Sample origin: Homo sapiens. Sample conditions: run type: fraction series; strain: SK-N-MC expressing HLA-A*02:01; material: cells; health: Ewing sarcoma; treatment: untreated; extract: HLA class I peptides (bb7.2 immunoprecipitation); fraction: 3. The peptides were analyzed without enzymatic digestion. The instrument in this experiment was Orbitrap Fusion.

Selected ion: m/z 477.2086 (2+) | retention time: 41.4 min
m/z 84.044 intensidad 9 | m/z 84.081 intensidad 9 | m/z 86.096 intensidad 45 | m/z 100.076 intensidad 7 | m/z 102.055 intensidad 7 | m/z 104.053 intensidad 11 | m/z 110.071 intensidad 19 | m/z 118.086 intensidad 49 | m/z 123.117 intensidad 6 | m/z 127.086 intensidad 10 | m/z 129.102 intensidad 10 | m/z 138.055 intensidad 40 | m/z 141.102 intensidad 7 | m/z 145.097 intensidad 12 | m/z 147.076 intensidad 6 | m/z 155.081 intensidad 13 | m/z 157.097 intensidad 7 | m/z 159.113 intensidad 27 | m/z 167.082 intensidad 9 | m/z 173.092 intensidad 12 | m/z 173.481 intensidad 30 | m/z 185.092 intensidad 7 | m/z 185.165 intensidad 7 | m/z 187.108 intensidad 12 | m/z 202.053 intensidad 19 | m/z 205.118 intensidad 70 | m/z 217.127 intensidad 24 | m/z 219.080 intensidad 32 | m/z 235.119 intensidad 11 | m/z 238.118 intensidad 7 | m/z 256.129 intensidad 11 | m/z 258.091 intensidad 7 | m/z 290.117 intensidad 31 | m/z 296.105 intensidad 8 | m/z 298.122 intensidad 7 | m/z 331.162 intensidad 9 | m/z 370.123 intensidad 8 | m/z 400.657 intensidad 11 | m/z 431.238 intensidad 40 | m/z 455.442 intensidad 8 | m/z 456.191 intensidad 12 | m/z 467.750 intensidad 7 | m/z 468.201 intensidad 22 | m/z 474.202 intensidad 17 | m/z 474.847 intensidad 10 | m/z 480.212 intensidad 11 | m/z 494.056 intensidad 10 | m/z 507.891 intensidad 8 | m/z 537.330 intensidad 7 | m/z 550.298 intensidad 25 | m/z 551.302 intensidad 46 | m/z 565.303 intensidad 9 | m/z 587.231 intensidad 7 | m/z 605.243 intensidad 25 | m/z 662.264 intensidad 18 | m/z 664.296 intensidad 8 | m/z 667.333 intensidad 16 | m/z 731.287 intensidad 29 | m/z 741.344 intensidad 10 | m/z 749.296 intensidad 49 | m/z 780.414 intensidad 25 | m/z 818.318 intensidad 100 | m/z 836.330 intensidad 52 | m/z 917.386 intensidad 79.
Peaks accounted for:
ion	m/z
y1 +V	118.086
y2 +S	205.118
y5 +MGS	480.212
y7 +PS	664.296
b2 +AM[Oxidation]	219.080
b3 +A	290.117
b5 +PS	474.202
b6 +M	605.243
b7 +G	662.264
b8 +S	749.296
b9 +S	836.330
y1-H2O	100.076
y2-H2O	187.108
y4-H2O	331.162
b2-CH4SO	155.081
b5-H2O	456.191
b6-H2O	587.231
b8-H2O	731.287
b9-H2O	818.318
parent-H2O^2	468.201
int. PS-CO	157.097
int. PS-H2O	167.082
int. PS	185.092
int. APS-H2O	238.118
int. APS	256.129
imm. M	104.053
Candidate: AM[Oxidation]APSMGSSV
Confidence: very strong
Could also be: none
Mods: oxidation on M2; Intensity explained: 49%; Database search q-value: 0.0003; Source protein: Homeobox protein Meis1 (MEIS1, O00470); Residues: 58-67; Taxon: Homo sapiens; Neutral mass: 952.403 Da; Order not shown by the fragments: A1-M2, P4-S5